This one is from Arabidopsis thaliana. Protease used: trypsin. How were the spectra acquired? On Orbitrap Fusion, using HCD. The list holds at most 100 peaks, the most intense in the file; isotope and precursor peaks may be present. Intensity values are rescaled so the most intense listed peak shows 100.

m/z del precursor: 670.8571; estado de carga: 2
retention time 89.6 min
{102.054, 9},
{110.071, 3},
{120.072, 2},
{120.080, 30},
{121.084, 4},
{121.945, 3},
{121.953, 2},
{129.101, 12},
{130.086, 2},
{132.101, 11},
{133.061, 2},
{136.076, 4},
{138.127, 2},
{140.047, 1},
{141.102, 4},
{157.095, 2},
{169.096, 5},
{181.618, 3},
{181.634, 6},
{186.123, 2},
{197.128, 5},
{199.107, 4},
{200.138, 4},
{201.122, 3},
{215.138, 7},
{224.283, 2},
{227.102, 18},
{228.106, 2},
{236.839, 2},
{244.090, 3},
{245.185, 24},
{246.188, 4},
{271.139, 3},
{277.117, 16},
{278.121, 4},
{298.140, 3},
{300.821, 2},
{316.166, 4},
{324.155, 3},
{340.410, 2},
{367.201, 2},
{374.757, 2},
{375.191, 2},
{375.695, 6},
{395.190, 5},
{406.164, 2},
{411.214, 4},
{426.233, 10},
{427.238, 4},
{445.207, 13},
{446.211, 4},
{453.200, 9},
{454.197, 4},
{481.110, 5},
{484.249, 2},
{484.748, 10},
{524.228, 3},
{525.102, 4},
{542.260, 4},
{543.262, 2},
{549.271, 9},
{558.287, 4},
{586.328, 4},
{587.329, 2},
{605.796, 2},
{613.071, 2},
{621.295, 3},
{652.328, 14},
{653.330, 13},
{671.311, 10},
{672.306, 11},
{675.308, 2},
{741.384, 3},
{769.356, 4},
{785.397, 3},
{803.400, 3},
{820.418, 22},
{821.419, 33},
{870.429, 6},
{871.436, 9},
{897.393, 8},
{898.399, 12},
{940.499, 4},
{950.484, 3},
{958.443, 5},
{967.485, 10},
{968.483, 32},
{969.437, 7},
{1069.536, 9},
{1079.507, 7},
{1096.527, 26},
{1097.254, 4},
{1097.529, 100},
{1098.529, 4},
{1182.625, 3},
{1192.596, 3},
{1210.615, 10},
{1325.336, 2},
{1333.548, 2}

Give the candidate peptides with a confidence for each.
KAPEPEPAFEIL (confidence 99%)

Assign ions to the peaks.
120.080 imm. F, 1096.527 b10, 245.185 y2, 820.418 b8, 652.328 b6, 445.207 int(EPAF), 132.101 y1, 967.485 b9, 426.233 b4, 102.054 imm. E, 453.200 int(PEPE), 1079.507 b10-NH3, 395.190 int(APEP), 558.287 int(PAFEI), 446.211 int(EPAF) isotope, 427.238 b4 isotope, 316.166 int(PAF), 542.260 int(PEPAF), 121.084 imm. F isotope, 246.188 y2 isotope, 200.138 b2, 324.155 int(PEP), 298.140 int(APE), 484.249 b9++, 543.262 int(PEPAF) isotope, 375.191 b7++

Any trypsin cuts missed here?
1; cleavage was missed after K1.

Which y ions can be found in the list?
y1 and y2.

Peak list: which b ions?
b2, b4, b6, b7, b8, b9 and b10.